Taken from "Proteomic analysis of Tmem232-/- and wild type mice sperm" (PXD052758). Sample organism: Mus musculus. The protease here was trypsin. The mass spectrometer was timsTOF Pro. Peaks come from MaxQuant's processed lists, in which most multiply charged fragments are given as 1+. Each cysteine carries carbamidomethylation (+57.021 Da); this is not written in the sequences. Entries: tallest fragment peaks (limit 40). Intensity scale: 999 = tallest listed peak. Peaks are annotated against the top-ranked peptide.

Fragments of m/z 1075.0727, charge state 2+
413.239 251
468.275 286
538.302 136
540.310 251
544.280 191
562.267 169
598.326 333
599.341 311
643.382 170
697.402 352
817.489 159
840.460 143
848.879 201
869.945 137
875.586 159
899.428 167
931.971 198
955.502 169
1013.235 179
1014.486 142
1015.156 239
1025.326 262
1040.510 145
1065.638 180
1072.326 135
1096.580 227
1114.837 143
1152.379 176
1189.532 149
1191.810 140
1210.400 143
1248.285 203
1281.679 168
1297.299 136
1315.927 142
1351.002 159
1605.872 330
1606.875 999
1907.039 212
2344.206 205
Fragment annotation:
ion	m/z
y4	598.33
y5 +V	697.40
y10	1281.68
y13 +PVQ	1605.87
y16 +LGM	1907.04
b4	413.24
b5 +M	544.28
Putative IDs:
- LELGMPVQTQNQIVYFIR 90%
Calculated monoisotopic mass: 2148.1401 Da; Cleavages seen: 6 of 17; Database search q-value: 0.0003; From protein: Dynein axonemal heavy chain 2 (Dnah2, P0C6F1); Neutral mass: 2148.131 Da